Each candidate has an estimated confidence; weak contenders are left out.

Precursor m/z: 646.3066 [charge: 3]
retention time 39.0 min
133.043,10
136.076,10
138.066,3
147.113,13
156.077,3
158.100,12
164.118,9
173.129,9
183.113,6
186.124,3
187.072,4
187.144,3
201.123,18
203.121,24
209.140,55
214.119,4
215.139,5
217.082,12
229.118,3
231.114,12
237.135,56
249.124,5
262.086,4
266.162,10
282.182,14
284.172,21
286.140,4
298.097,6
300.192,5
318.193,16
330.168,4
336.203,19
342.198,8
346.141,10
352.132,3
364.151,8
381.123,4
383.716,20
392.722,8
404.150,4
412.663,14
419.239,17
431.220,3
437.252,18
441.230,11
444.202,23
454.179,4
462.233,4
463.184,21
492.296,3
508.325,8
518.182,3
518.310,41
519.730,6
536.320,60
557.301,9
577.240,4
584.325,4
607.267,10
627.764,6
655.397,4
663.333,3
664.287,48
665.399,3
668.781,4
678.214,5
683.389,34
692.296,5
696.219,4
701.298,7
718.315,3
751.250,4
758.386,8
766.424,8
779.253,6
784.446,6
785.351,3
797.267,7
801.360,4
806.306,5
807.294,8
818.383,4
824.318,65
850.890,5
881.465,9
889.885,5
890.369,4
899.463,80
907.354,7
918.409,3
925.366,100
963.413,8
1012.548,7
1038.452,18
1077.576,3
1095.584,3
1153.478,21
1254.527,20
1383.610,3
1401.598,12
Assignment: HVVTVFTDITC(cam)GYC(cam)HK
How sure: very high
Elemental formula: C85H129N23O25S2; Theoretical neutral mass: 1935.8971 Da; Bond coverage: 14 of 15; Source protein: Thiol:disulfide interchange protein (dsbC, A0A6L9JPC6); Residues: 109-124; Observed mass: 1935.898 Da; Order taken from the database: H1-V2
Peaks accounted for: y1 (147.113), y2 (284.172), y3 (444.202), y4 (607.267), y5 (664.287), y6 (824.318), y6++ (412.663), y7 (925.366), y7++ (463.184), y8 (1038.452), y8++ (519.730), y9 (1153.478), y9++ (577.240), y10 (1254.527), y10++ (627.764), y11 (1401.598), y11++ (701.298), y13++ (801.360), y14++ (850.890), b2 (237.135), b3 (336.203), b4 (437.252), b5 (536.320), b6 (683.389), b6++ (342.198), b7++ (392.722), b8 (899.463), b9 (1012.548), b10++ (557.301), y2-H2O (266.162), y6-NH3 (807.294), y6-NH3++ (404.150), y7-H2O (907.354), y7-H2O++ (454.179), y11-H2O++ (692.296), b3-H2O (318.193), b4-H2O (419.239), b5-H2O (518.310), b7-H2O (766.424), b7-H2O++ (383.716), b8-H2O++ (441.230), b10-H2O (1095.584), a2 (209.140), a5 (508.325), a6 (655.397), int(VT-CO) (173.129), int(VT-H2O) (183.113), int(IT-CO) (187.144), int(VT) (201.123), int(IT) (215.139), int(TD) (217.082), int(DI) (229.118), int(FT-H2O) (231.114), int(FT) (249.124), int(TC(cam)) (262.086), int(VVT-H2O) (282.182), int(C(cam)H) (298.097), int(VVT) (300.192), int(TDI) (330.168), int(FTD-H2O) (346.141), int(FTD) (364.151), int(C(cam)GY) (381.123), int(TDIT) (431.220), int(GYC(cam)H) (518.182), immonium C(cam) (133.043), immonium Y (136.076)

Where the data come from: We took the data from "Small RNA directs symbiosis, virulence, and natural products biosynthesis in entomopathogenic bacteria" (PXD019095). The sample comes from Photorhabdus laumondii. The study examines how the Hfq-dependent small RNA ArcZ controls specialized metabolite production in entomopathogenic bacteria by base-pairing with the mRNA of the repressor HexA. Label-free proteomics of bacterial cell pellets was used alongside transcriptomics to describe the regulon. Protease for the digest: trypsin. Instrument of acquisition: Q Exactive.